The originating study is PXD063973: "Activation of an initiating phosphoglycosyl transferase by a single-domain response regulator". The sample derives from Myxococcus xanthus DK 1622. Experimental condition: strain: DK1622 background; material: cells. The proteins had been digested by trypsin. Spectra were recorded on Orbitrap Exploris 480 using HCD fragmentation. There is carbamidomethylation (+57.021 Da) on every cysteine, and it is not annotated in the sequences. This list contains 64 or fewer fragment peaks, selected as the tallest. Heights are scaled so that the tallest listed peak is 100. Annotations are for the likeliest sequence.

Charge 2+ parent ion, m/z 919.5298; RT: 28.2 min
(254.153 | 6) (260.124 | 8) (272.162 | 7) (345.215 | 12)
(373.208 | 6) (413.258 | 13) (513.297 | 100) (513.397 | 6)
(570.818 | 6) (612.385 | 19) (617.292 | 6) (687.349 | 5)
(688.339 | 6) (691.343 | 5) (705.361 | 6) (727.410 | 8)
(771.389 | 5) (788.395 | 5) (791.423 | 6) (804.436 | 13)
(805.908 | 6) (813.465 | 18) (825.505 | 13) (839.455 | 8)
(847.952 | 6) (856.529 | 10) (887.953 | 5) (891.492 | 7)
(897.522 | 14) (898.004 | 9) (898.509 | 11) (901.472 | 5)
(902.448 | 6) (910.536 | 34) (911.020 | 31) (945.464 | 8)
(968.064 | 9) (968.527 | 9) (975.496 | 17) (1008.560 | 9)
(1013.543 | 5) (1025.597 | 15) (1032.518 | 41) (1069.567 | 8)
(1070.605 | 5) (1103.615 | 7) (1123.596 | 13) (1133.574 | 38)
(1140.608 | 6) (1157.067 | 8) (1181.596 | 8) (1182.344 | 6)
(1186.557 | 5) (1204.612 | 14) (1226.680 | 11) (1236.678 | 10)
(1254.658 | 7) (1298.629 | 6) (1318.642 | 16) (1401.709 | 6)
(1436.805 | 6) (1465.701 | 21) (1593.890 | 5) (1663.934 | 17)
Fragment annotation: [(612.385, "y6"), (825.505, "y8"), (1025.597, "y10"), (513.297, "y10 2+"), (1140.608, "y11"), (570.818, "y11 2+"), (727.410, "y14 2+"), (272.162, "b3"), (813.465, "b8"), (1013.543, "b10"), (1226.680, "b12"), (1663.934, "b17"), (1008.560, "y10-NH3"), (1123.596, "y11-NH3"), (1236.678, "y12-NH3"), (1436.805, "y14-NH3"), (254.153, "b3-H2O"), (910.536, "parent-H2O 2+"), (911.020, "parent-NH3 2+")]
Interpretation: LGTLSLLDAEGRPVAVAR (probable, 90%)
PTMs: none
Chemical formula: C80H140N24O25
Theoretical neutral mass: 1837.0421 Da
Cleavages seen: 7 of 17